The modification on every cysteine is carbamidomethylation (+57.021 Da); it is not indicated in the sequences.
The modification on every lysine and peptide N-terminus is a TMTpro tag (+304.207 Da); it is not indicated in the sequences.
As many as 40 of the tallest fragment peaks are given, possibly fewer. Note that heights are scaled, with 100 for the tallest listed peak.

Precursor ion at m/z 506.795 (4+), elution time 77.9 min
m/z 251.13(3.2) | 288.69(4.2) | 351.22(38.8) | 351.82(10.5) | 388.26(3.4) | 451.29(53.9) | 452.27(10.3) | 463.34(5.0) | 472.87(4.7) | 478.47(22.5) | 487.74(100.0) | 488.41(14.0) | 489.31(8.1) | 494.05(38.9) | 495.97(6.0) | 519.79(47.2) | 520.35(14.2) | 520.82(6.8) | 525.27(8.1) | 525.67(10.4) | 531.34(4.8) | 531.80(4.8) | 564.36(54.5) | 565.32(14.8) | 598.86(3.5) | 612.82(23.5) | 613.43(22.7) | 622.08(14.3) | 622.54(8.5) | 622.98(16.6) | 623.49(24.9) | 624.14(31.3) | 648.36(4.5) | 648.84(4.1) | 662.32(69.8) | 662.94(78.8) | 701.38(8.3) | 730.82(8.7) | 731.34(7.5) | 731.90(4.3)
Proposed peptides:
- RDFTVDWVHLK [99%]
Elemental formula: C82[13C]14H148N20[15N]4O23 | Calculated mass: 2023.1500 Da | Intensity explained: 58% | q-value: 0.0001 | Organism: Streptomyces formicae | Observed mass: 2023.151 Da | Order not fixed by the main ion series: R1-D2, F3-D6
Ion assignments: 451.29 = y1+; 564.36 = y2+; 701.38 = y3+; 351.22 = y3++; 494.05 = y5++; 288.69 = b2++; 519.79 = b6++; 612.82 = b7++; 662.32 = b8++; 730.82 = b9++; 487.74 = b9+++; 452.27 = y1+ M+1; 565.32 = y2+ M+1

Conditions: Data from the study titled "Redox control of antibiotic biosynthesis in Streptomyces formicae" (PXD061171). Taxon: Streptomyces formicae. The sample: material: whole-cell biomass; medium: SFM agar; time: 5 days growth. Digestion enzyme: trypsin. MS2 spectra: CID, acquired on Orbitrap Eclipse. Low-resolution MS/MS; allow 0.5 m/z on fragment masses.